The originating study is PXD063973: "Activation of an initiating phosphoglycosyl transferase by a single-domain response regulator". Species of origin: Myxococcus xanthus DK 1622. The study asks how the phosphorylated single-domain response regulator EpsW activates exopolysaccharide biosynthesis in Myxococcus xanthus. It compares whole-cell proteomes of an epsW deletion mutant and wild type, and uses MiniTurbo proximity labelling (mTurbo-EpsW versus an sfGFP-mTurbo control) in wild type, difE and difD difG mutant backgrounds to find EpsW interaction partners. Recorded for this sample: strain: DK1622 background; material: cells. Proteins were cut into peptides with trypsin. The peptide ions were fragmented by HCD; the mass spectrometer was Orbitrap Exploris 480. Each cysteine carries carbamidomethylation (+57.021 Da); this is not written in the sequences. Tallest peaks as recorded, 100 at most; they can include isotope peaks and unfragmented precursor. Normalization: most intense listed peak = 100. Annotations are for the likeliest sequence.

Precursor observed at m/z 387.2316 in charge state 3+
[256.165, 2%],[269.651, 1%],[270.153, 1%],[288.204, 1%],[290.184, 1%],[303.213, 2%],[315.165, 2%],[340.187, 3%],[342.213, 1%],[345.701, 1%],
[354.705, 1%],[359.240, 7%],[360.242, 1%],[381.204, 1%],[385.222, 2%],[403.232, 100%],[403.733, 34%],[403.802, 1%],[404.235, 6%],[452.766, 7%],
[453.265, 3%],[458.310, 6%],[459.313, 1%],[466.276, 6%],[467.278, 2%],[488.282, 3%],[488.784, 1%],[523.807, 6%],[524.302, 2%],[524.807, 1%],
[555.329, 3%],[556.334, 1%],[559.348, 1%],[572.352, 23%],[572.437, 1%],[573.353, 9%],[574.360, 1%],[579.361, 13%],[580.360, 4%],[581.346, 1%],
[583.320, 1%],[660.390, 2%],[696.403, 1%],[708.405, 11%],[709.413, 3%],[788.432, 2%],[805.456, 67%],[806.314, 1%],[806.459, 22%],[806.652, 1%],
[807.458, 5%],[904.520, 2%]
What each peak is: y2 +KR (303.213), y3 +Y (466.276), y4 +I (579.361), y4++ (290.184), y5 +E (708.405), y5++ (354.705), y6 +P (805.456), y6++ (403.232), y7 +V (904.520), y7++ (452.766), y8++ +A (488.282), y9++ +A (523.807), b3 +IAA (256.165), y5-H2O++ (345.701), y6-NH3 (788.432), PEI internal (340.187), y6++ 13C (403.733), y6++ 13C2 (404.235), y7++ 13C (453.265), y3 13C (467.278), y8++ 13C (488.784), y4 13C (580.360), y5 13C (709.413), y6 13C (806.459), y6 13C2 (807.458)
Putative IDs:
1) IAAVPEIYKR 0.99
Modifications: none
Calculated mass: 1158.6761 Da
Share of listed intensity explained: 81%
Backbone bonds with an ion: 8 of 9
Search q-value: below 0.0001
Source protein: Pyruvate dehydrogenase E1 component subunit alpha (pdhA, Q1D8Y8)
Protein's organism: Myxococcus xanthus
Observed mass: 1158.673 Da
Order taken from the database: K9-R10